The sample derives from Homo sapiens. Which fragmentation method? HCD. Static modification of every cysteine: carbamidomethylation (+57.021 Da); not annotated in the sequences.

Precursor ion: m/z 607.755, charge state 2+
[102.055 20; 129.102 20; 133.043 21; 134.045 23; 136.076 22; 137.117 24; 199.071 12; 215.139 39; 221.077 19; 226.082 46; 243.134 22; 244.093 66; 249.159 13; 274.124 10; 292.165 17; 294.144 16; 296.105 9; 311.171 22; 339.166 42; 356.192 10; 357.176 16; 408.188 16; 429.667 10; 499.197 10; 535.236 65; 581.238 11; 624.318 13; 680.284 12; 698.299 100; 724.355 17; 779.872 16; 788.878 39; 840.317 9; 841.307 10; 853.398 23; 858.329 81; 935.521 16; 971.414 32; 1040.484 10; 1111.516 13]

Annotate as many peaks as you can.
134.045	y(1)
221.077	y(2)
535.236	y(5)
698.299	y(6)
858.329	y(7)
429.667	y(7)^2
971.414	y(8)
244.093	b(2)
357.176	b(3)
840.317	y(7)-H2O
841.307	y(7)-NH3
226.082	b(2)-H2O
339.166	b(3)-H2O
499.197	b(4)-H2O
102.055	a(1)
274.124	internal-LC
292.165	internal-YK
581.238	internal-CYKE
133.043	imm(C(cam))
136.076	imm(Y)

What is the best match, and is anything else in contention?
ENLCYKEGSD 99%

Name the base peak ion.
The annotation at m/z 698.299 is y(6), which stands for the last 6 residues (YKEGSD), charge 1+.

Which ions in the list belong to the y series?
y1, y2, y5, y6, y7 and y8.

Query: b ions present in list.
b2 and b3.

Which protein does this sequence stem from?
Cysteine-rich secretory protein LCCL domain-containing 1 (CRISPLD1, Q9H336), residues 237 to 246.